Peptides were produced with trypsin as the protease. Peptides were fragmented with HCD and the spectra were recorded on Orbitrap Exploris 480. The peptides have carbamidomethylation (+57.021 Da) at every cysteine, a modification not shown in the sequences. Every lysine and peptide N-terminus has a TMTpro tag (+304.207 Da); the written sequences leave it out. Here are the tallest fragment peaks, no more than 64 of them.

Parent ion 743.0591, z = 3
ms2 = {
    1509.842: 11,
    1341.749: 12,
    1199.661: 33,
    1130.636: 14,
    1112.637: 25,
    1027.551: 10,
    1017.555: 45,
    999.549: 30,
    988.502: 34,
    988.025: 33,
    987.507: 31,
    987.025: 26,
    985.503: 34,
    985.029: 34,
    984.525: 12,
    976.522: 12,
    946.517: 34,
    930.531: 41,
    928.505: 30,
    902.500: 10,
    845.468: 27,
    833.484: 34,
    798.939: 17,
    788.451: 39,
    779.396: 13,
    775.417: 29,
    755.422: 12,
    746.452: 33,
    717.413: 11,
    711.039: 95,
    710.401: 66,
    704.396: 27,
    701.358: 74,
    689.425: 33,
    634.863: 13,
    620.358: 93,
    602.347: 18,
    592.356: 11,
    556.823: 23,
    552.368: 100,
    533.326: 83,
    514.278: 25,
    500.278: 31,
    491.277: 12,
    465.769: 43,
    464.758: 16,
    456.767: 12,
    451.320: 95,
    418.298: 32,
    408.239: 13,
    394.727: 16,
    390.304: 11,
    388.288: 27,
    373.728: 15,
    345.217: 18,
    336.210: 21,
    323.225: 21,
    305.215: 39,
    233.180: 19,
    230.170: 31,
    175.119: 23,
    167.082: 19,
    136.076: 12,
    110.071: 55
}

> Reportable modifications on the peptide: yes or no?
Yes, namely phosphorylation on S10.

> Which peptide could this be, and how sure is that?
LDSPAGTALS[Phospho]PSGHTK
Probability correct: 99%

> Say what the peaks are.
immonium H 110.071; whole tag 305.215; y_3-18(2+) 336.210; y_3(2+) 345.217; y_4(2+) 373.728; a_1 390.304; y_5-18(2+) 408.239; b_1 418.298; y_1 451.320; y_6-18(2+) 456.767; y_6(2+) 465.769; y_7-98(2+) 500.278; b_2 533.326; y_2 552.368; y_8-98(2+) 556.823; b_3-18 602.347; b_3 620.358; y_3 689.425; p-98(3+) 710.401; b_4 717.413; y_4 746.452; y_13-98(2+) 755.422; b_5 788.451; y_14-98(2+) 798.939; y_5 833.484; b_6 845.468; b_7-18 928.505; y_6 930.531; b_7 946.517; b_8-18 999.549; b_8 1017.555; b_9-18 1112.637; b_9 1130.636; b_10-98 1199.661; y_11-98 1341.749; y_13-98 1509.842